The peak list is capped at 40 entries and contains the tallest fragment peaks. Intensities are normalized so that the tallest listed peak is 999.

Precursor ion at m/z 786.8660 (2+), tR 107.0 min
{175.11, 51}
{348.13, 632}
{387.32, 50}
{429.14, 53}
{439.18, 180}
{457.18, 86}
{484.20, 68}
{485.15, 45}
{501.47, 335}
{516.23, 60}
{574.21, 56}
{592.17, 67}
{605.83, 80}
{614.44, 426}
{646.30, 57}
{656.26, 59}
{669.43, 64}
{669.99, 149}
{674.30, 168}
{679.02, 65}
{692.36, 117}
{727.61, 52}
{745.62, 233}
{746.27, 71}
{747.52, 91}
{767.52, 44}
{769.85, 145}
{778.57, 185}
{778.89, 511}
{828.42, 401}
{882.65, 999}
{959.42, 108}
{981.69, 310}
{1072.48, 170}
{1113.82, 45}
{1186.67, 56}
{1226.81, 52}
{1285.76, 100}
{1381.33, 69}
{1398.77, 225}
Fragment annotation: y1+ +R at 175.11; y3+ +VI at 387.32; y4+ +N at 501.47; y5+ +I at 614.44; y6+ +M at 745.62; y7+ +H at 882.65; y8+ +V at 981.69; y10+ +NM at 1226.81; b5+ at 592.17; b7+ +VH at 828.42; b8+ +M at 959.42; b9+ +I at 1072.48; b10+ +N at 1186.67; b11+ +V at 1285.76; b12+ +I at 1398.77; y6-H2O+ at 727.61; y11-H2O++ at 669.43; b5-H2O+ at 574.21; b6-NH3+ at 674.30
Ranking:
* GC(+57.02)ENMVHMINVIR	firm, 99%
Theoretical neutral mass: 1571.7371 Da; Mass error: -12.5 ppm; Backbone bonds with an ion: 9 of 12; Protein: Formate--tetrahydrofolate ligase (fhs, A0A975GHH4); Residues: 386-398; Taxon: Desulfonema limicola

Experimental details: The sample is from Desulfonema limicola str. Jadebusen. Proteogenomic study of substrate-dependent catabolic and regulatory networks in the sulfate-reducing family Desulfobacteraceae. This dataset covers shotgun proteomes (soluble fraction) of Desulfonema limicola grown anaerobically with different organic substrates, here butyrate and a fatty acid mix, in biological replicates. Conditions of this sample: strain: Jadebusen; material: cells; extract: whole-cell urea/thiourea lysate, tryptic in-solution digest (shotgun). The protease used was trypsin. Acquisition was done on Bruker Daltonics amaZon series. Fragments were measured at unit resolution, so match them within 0.5 m/z.